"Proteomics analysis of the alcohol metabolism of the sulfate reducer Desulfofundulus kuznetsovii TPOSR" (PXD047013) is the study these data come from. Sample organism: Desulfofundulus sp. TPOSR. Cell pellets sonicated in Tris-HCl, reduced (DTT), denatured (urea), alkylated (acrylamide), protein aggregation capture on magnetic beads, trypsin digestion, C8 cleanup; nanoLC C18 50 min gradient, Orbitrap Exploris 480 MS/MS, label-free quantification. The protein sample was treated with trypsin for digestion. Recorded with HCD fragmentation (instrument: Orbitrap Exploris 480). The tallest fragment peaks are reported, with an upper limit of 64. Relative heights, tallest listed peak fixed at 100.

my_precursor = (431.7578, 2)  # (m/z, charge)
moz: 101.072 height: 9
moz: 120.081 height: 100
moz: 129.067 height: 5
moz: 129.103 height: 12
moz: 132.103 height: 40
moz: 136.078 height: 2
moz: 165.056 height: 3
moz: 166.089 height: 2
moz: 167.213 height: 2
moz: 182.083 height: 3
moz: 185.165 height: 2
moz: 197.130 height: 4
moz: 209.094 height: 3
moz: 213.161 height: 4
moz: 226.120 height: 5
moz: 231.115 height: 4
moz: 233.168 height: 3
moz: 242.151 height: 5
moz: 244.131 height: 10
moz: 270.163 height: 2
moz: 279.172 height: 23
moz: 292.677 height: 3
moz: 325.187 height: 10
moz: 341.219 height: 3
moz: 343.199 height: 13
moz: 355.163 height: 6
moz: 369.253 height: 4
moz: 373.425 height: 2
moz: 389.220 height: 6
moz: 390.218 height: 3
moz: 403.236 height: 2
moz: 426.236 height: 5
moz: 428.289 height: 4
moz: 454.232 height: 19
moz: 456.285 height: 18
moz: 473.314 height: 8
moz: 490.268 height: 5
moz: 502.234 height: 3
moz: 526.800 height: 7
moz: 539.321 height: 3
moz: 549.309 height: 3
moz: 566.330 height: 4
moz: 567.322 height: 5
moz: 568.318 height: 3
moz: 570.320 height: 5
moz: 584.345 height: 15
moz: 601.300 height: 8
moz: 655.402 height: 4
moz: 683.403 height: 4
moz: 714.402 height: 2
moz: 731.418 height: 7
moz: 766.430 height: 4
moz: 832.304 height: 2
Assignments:
Imm-Q	101.072
Imm-F	120.081
y1	132.103
internal-VI-CO	185.165
internal-VI	213.161
b2-H2O	226.120
internal-IQ	242.151
b2	244.131
y2	279.172
b5++	292.677
b3-H2O	325.187
internal-VIQ	341.219
b3	343.199
y3-H2O	389.220
a4	428.289
b4	456.285
b5-H2O	566.330
b5-NH3	567.322
b5	584.345
b6	731.418
Call: DKVIQFL
P(correct): 0.95
Formula: C41H67N9O11 | Intensity explained: 66% | Bond coverage: 5 of 6 | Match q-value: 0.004 | Peptide ends: one end was not made by the enzyme